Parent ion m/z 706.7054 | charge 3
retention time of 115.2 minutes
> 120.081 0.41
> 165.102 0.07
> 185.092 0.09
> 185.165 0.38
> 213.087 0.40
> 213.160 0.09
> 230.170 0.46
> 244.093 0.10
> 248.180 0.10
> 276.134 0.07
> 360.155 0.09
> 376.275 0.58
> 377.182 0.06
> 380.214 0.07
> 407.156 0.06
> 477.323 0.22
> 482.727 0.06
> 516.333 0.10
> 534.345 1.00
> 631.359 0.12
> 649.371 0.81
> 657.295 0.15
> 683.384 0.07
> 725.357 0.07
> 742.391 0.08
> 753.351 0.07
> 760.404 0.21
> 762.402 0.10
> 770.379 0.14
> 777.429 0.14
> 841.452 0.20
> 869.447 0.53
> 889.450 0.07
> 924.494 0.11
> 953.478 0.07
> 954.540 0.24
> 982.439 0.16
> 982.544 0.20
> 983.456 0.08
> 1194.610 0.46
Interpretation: VIQEGRGELPDFQDGTK(+229.16)
How sure: 99%
Lower-ranked matches: nothing close
Formula: C89[13C]4H149N24[15N]O31
Theoretical neutral mass: 2117.0956 Da
Share of listed intensity explained: 81%
Bonds covered: 10 of 16
Protein match: AH receptor-interacting protein (AIP, O00170)
Species: Homo sapiens
Measured neutral mass: 2117.094 Da
Stretches of unproven order: V1-I2, E4-R6, G7-E8, L9-D11
Ions assigned:
> 120.081 0.41 (immonium F)
> 165.102 0.07 (?)
> 185.092 0.09 (internal PD-CO)
> 185.165 0.38 (a2)
> 213.087 0.40 (internal PD)
> 213.160 0.09 (b2)
> 230.170 0.46 (cleaved tag)
> 244.093 0.10 (internal QD)
> 248.180 0.10 (?)
> 276.134 0.07 (internal FQ)
> 360.155 0.09 (internal PDF)
> 376.275 0.58 (y1)
> 377.182 0.06 (?)
> 380.214 0.07 (y5-H2O++)
> 407.156 0.06 (?)
> 477.323 0.22 (y2)
> 482.727 0.06 (?)
> 516.333 0.10 (y3-H2O)
> 534.345 1.00 (y3)
> 631.359 0.12 (y4-H2O)
> 649.371 0.81 (y4)
> 657.295 0.15 (?)
> 683.384 0.07 (b6)
> 725.357 0.07 (?)
> 742.391 0.08 (?)
> 753.351 0.07 (?)
> 760.404 0.21 (y5-NH3)
> 762.402 0.10 (?)
> 770.379 0.14 (?)
> 777.429 0.14 (y5)
> 841.452 0.20 (a8)
> 869.447 0.53 (b8)
> 889.450 0.07 (y14++)
> 924.494 0.11 (y6)
> 953.478 0.07 (y15++)
> 954.540 0.24 (?)
> 982.439 0.16 (?)
> 982.544 0.20 (?)
> 983.456 0.08 (?)
> 1194.610 0.46 (b11)

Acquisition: The analysed material came from Homo sapiens. Proteins were digested with trypsin. Measured on Q Exactive (HCD).